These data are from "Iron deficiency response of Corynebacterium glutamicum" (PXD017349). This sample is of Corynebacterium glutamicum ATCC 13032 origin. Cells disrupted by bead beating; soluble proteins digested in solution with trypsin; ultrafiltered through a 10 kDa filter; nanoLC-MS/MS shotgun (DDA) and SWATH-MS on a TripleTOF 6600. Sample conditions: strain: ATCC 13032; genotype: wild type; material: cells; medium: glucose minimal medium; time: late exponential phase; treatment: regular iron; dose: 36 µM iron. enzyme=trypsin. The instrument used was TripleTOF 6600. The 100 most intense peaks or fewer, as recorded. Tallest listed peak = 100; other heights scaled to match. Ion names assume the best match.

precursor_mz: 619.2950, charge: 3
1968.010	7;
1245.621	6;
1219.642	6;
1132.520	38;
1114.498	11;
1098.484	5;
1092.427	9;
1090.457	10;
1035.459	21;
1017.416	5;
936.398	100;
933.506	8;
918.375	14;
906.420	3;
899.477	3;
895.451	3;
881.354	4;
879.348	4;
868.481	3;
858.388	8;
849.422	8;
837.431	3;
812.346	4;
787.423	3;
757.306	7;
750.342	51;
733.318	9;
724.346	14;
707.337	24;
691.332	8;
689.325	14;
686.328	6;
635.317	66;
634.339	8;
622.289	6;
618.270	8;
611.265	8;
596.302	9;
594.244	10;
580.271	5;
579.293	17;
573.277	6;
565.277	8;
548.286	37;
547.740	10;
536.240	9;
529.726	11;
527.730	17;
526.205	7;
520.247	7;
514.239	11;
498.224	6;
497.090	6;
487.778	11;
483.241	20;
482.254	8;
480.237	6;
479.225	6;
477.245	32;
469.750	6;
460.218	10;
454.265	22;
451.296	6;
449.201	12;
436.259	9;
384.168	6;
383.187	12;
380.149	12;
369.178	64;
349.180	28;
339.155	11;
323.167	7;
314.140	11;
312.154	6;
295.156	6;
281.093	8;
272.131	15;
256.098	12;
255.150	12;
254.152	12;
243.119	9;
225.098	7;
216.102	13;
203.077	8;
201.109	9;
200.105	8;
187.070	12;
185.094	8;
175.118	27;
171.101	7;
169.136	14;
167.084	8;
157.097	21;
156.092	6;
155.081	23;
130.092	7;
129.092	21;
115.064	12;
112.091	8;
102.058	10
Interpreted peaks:
mz,ion
175.118,y1+
349.180,y3+
477.245,y4+
548.286,y5+
635.317,y6+
750.342,y7+
936.398,y9+
1035.459,y10+
1132.520,y11+
1245.621,y12+
460.218,y4-NH3+
733.318,y7-NH3+
918.375,y9-H2O+
1114.498,y11-H2O+
225.098,b3-H2O+
380.149,b5-NH3+
479.225,b6-NH3+
594.244,b7-NH3+
707.337,b8-NH3+
254.152,int PGV
369.178,int PGVD
498.224,int PVGED
Candidate sequences:
- GANPGVDLPVGEDSAQSSR: 99%
PTMs: none
Elemental formula: C75H122N24O31
Monoisotopic mass: 1854.8708 Da
Explained intensity: 46%
Bond coverage: 10 of 18
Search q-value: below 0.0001
Source protein: Valine--tRNA ligase (valS, Q8NN37)
Location: 582-600
Neutral mass: 1854.863 Da
Residues whose order the peaks leave open: G1-D7, G11-E12